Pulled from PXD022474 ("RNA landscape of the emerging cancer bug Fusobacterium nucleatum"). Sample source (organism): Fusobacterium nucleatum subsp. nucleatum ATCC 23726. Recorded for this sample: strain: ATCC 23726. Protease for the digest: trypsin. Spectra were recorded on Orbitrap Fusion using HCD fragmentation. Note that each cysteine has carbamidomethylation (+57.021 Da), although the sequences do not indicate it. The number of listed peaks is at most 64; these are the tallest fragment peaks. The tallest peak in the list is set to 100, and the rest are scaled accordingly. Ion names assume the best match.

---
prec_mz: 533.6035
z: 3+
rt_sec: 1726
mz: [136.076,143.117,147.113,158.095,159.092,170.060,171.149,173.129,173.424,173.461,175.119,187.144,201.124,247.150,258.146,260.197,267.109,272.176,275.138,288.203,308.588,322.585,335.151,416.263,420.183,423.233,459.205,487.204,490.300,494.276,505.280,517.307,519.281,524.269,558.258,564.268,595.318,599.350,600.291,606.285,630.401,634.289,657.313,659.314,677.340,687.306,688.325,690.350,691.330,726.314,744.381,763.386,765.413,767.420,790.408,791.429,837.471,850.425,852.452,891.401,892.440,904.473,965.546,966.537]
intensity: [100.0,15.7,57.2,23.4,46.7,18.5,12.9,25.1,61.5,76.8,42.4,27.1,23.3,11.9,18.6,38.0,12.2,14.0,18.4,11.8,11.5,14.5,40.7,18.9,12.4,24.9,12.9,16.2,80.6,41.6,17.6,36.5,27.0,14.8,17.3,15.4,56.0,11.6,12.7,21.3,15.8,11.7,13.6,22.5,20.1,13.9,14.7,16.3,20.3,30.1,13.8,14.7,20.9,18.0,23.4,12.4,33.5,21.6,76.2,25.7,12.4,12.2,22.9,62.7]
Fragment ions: 175.119 y1, 423.233 y3, 494.276 y4, 595.318 y5, 765.413 y7, 852.452 y8, 965.546 y9, 891.401 b8, 158.095 y1-NH3, 258.146 internal-ISG, 136.076 Y immonium
Peptide matches: {"FGYEHISGITATFR": "near certain"}
Elemental formula: C74H107N19O21
Intensity explained: 26%
Protein match: Autotransporter beta-domain protein (HMPREF0397_1762, D5REX7)
Location: 1470-1483
Protein's organism: Fusobacterium nucleatum
Residues whose order the peaks leave open: F1-H5, T12-F13